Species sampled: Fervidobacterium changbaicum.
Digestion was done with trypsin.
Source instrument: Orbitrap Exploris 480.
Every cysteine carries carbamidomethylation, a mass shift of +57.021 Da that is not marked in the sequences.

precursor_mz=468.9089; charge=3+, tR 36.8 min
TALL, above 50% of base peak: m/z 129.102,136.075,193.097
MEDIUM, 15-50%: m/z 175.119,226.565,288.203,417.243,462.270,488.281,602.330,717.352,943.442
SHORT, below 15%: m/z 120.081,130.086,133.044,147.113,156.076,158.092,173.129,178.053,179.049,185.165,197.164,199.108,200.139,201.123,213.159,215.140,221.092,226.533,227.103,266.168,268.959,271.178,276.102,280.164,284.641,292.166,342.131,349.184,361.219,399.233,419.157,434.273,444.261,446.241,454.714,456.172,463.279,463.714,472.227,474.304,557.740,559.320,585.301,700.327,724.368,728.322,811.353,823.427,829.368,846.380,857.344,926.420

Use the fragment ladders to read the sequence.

Neutral precursor mass: 1403.705 Da, from m/z 468.9089 at charge 3+.

y series, C-terminal residue first, counted from water plus a proton (19.018):
y1 175.119: +156.101 = R
y2 288.203: +113.084 = L/I
y3 417.243: +129.040 = E
y4 488.281: +71.038 = A
y5 602.330: +114.049 = N
y6 717.352: +115.022 = D
y7 846.380: +129.028 = E
y8 943.442: +97.062 = P
Between the last y ion and the whole peptide (MH+): 461.27 = a gap, not read here

b series, N-terminal residue first, counted from a proton (1.007):
b2 221.092: +220.085 = maybe G + Y; order not shown
b3 349.184: +128.092 = K
b4 462.270: +113.086 = L/I
b5 559.320: +97.050 = P

Together the steps give <gap 220.085>KLPEDNAELR, with each open stretch written as its mass. Read L as L or I.

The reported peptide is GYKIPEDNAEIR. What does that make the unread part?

GY weighs 220.085, for the gap of 220.085.
Its calculated mass is 1403.704 Da, and the precursor gives 1403.705.

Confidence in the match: 99%
Labelled peaks:
Imm-Y 136.075
y1-NH3 158.092
y1 175.119
a2 193.097
int(PE-CO) 199.108
b2 221.092
int(PE) 227.103
y2-NH3 271.178
b5²⁺ 280.164
y2 288.203
int(YK) 292.166
int(PED) 342.131
b3 349.184
y3-H2O 399.233
y3 417.243
a4 434.273
b4-H2O 444.261
int(PEDN) 456.172
b4 462.270
y8-NH3²⁺ 463.714
y8²⁺ 472.227
y4 488.281
b5 559.320
y5-NH3 585.301
y5 602.330
y6-NH3 700.327
y6 717.352
y7-NH3 829.368
y7 846.380
y8-NH3 926.420
y8 943.442